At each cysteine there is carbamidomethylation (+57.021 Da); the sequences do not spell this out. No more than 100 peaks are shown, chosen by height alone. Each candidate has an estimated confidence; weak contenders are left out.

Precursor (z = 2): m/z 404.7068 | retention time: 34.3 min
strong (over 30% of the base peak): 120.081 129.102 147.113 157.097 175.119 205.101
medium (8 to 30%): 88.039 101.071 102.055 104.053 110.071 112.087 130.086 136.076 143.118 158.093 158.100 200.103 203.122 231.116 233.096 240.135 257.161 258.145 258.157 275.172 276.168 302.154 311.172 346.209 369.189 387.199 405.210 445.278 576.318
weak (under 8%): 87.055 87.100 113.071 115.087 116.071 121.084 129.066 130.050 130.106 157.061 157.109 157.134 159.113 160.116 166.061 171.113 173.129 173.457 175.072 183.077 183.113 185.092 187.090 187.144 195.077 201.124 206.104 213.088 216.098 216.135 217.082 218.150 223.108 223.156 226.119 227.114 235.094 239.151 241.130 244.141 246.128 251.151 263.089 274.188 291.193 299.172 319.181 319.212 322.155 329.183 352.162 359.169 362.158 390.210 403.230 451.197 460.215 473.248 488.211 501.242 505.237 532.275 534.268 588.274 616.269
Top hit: TMMVAQK
ID confidence: confident
Calculated monoisotopic mass: 807.3983 Da; Precursor error: +0.9 ppm; Explained intensity: 32%; Backbone bonds with an ion: 5 of 6; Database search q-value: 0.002; From protein: DNA topoisomerase 1 (topA, D5RCN1); Taxon: Fusobacterium nucleatum; Neutral mass: 807.399 Da; Order not fixed by the main ion series: T1-M2
Interpreted peaks: y1 +K 147.113, y2 +Q 275.172, y3 +A 346.209, y4 +V 445.278, y5 +M 576.318, b2 +TM 233.096, y1-H2O 129.102, y1-NH3 130.086, y2-H2O 257.161, y2-NH3 258.145, y3-NH3 329.183, a2 205.101, int VAQ 299.172, int MVA 302.154, int MMV 362.158, Imm-Q 101.071, Imm-M 104.053, y1-H2O isotope 130.106, a2 isotope 206.104

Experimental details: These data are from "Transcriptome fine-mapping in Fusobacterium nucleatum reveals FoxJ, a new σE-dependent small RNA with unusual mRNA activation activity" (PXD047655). Species sampled: Fusobacterium nucleatum subsp. nucleatum ATCC 23726. Experimental condition: strain: ATCC 23726; material: cells; genome: NZ_CP028109.1. Digestion of the proteins employed trypsin. Setup: Orbitrap Fusion, HCD.